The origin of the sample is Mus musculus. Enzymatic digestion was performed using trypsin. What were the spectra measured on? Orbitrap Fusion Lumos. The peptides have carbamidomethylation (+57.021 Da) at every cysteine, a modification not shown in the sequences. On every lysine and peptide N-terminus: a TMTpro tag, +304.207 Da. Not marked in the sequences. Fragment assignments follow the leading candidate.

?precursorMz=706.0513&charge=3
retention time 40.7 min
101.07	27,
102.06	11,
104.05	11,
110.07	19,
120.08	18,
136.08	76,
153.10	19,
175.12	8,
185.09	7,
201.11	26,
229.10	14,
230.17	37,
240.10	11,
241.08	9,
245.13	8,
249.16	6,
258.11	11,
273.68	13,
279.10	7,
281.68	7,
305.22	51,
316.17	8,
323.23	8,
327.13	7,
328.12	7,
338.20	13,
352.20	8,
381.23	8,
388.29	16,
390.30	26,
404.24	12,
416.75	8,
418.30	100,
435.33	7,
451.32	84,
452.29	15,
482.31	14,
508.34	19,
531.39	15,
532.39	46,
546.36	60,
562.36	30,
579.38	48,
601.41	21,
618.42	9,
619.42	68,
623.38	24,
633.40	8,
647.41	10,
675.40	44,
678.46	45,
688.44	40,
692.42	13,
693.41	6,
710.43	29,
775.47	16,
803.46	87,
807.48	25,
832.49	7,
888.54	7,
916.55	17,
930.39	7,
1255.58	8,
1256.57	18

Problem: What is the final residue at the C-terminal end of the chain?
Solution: Lysine, i.e. K.

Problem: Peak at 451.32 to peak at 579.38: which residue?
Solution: The spacing of 128.06 matches glutamine (Q), whose residue mass is 128.06.

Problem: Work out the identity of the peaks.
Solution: 101.07 is immonium Q | 102.06 is immonium E | 104.05 is immonium M | 136.08 is immonium Y | 201.11 is int. PM-CO | 229.10 is int. PM | 240.10 is int. QE-H2O | 258.11 is int. QE | 279.10 is int. YD | 281.68 is y_2-NH3++ | 305.22 is intact tag | 328.12 is int. DDP | 390.30 is a_1 | 404.24 is y_4++ | 418.30 is b_1 | 451.32 is y_1 | 546.36 is b_2 | 562.36 is y_2-NH3 | 579.38 is y_2 | 647.41 is a_3 | 675.40 is b_3 | 710.43 is y_3 | 775.47 is a_4 | 803.46 is b_4 | 807.48 is y_4 | 916.55 is b_5

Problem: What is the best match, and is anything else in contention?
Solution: LQEQIYDDPMQK
Assignment confidence: 99%

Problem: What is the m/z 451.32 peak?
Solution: m/z 451.32 = y_1; the last residue (K), charge 1+.